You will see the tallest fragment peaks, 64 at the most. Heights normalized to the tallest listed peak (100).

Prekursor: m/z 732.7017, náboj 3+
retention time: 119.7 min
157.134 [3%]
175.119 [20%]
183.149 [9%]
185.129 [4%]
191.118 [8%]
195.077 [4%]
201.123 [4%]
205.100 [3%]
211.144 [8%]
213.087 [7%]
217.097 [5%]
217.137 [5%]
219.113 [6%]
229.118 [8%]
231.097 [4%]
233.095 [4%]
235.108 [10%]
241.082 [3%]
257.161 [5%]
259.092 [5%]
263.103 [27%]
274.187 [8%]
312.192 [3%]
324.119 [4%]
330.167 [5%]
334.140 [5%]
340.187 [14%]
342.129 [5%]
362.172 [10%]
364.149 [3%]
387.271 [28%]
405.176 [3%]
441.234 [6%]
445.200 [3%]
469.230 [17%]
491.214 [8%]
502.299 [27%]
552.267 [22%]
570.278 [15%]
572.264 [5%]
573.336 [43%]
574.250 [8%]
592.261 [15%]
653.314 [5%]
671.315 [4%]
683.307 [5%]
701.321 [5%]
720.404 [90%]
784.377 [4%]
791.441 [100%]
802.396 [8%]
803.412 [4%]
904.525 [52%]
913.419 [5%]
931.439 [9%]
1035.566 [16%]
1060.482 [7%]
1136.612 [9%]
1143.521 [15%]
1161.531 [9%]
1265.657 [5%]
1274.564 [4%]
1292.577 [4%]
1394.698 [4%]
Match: FDVETPLEETMLAFADIVR (almost certain)
Theoretical neutral mass: 2195.0820 Da
Cleavages seen: 16 of 18
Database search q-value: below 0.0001
Protein match: Oxidoreductase, aldo/keto reductase family (MXAN_6482, Q1CYB9)
Taxon: Myxococcus xanthus
Neutral mass: 2195.083 Da
Order not fixed by the main ion series: F1-D2, P6-L7
Peak identities:
791.441 y7
720.404 y6
904.525 y8
573.336 y5
387.271 y3
263.103 b2
502.299 y4
175.119 y1
469.230 internal-PLEE
1035.566 y9
1143.521 b10-H2O
570.278 internal-PLEET
592.261 b5
340.187 internal-PLE
362.172 b3
235.108 a2
1136.612 y10
1161.531 b10
183.149 internal-PL-CO
931.439 b8
191.118 internal-AF-CO
574.250 b5-H2O
211.144 internal-PL
491.214 b4
229.118 internal-VE
274.187 y2
802.396 b7
213.087 internal-ET-H2O
1060.482 b9
441.234 internal-ETPL
219.113 internal-AF
334.140 internal-FAD
1265.657 y11
257.161 y2-NH3
259.092 internal-EE
330.167 internal-VET
701.321 internal-PLEETM
1274.564 b11-H2O
1292.577 b11
1394.698 y12
231.097 internal-ET
233.095 internal-TM
201.123 internal-VE-CO
185.129 internal-LA
157.134 internal-LA-CO
241.082 internal-EE-H2O
205.100 internal-TM-CO
405.176 internal-AFAD
312.192 internal-TPL

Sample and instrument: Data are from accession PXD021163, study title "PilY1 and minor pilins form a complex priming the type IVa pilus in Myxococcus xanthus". This sample is of Myxococcus xanthus DK 1622 origin. Sample details: strain: DK1622 derivative. The peptides result from digestion with trypsin. For these measurements the instrument was Q Exactive.